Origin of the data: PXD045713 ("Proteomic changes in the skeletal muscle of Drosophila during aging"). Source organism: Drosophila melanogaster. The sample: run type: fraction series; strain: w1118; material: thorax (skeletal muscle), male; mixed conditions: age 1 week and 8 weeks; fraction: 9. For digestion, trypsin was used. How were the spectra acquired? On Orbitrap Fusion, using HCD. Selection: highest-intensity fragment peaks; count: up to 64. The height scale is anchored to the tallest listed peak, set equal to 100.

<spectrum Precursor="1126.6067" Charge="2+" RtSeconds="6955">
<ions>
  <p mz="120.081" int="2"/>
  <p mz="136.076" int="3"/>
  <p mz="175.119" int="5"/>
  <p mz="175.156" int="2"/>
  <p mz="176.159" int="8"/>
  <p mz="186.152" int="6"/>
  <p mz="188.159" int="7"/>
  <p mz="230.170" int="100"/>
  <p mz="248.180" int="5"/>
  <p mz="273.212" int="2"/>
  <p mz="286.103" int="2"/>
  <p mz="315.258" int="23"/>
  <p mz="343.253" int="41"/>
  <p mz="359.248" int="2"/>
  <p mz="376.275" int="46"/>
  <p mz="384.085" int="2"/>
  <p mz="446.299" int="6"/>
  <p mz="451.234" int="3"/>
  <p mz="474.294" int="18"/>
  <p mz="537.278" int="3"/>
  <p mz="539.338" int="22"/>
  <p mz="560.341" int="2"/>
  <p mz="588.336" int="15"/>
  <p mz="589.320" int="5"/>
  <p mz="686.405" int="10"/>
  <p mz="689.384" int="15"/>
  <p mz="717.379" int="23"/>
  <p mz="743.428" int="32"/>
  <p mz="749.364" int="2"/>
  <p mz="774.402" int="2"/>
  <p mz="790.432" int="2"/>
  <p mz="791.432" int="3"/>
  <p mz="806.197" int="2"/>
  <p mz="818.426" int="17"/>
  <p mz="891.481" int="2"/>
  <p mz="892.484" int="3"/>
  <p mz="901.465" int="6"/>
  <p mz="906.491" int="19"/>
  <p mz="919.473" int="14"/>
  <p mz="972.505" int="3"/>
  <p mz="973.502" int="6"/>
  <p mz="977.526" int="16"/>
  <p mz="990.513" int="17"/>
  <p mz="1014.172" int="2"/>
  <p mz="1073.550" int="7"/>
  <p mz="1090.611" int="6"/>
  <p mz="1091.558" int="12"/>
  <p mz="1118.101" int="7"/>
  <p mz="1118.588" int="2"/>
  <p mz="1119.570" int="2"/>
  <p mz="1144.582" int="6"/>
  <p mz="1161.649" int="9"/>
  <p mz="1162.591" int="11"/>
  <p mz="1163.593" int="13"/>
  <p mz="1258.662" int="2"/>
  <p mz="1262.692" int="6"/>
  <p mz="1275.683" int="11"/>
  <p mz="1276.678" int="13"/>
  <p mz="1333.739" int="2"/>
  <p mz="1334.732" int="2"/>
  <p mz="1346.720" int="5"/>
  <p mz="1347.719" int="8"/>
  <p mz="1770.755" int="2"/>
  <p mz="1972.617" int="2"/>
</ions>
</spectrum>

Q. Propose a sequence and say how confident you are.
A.
- [TMT6plex]-LMNETTATALAYGFYK[TMT6plex] - almost certain, 99%

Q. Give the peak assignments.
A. y1 = 376.275, y2 = 539.338, y3 = 686.405, y4 = 743.428, y5 = 906.491, y6 = 977.526, y7 = 1090.611, y8 = 1161.649, y9 = 1262.692, y10 = 1333.739, b1 = 343.253, b2 = 474.294, b3 = 588.336, b4 = 717.379, b5 = 818.426, b6 = 919.473, b7 = 990.513, b8 = 1091.558, b9 = 1162.591, b10 = 1275.683, b11 = 1346.720, y1-NH3 = 359.248, b6-H2O = 901.465, b7-H2O = 972.505, b8-H2O = 1073.550, b9-H2O = 1144.582, b10-NH3 = 1258.662, a1 = 315.258, a2 = 446.299, a3 = 560.341, a4 = 689.384, a5 = 790.432, a6 = 891.481, imm(F) = 120.081, imm(Y) = 136.076, cleaved tag = 230.170, b9 M+1 = 1163.593, b10 M+1 = 1276.678, y10 M+1 = 1334.732, b11 M+1 = 1347.719

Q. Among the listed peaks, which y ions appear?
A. y1, y2, y3, y4, y5, y6, y7, y8, y9 and y10.

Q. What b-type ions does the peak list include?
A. b1, b2, b3, b4, b5, b6, b7, b8, b9, b10 and b11.

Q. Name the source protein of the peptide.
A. Hsc70Cb, isoform G (Hsp110, M9MSL3), residues 170 to 185.